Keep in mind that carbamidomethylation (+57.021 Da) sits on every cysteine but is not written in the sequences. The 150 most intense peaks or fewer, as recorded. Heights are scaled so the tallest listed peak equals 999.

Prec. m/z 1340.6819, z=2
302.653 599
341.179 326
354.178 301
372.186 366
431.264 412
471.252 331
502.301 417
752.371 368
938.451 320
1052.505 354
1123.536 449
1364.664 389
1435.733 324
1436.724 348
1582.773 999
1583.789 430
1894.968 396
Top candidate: NVTGVTTNPTIFAGALANGESYAGQVK - fairly high, 90%
Modifications: none | Formula: C117H186N32O40 | Precursor error: -0.4 ppm | Bonds covered: 10 of 26 | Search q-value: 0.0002 | Precursor neutral mass: 2679.349 Da | Order not fixed by the main ion series: N1-G4, T6-I11, G14-L16, G19-Y22, G24-K27
What each peak is: 354.178 b(4)-H2O, 372.186 b(4), 431.264 y(4), 471.252 b(5), 502.301 y(5), 938.451 y(9), 1052.505 y(10), 1123.536 y(11), 1364.664 y(14), 1435.733 y(15), 1436.724 y(15)+i, 1582.773 y(16), 1583.789 y(16)+i

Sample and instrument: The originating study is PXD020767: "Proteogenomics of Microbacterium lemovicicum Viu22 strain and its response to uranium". The sample originates from Microbacterium sp. LEw-1055. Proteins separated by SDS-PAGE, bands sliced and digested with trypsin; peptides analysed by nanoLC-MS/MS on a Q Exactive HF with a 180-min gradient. The sample: strain: Viu22. Digestion enzyme: trypsin. Run on Q Exactive HF.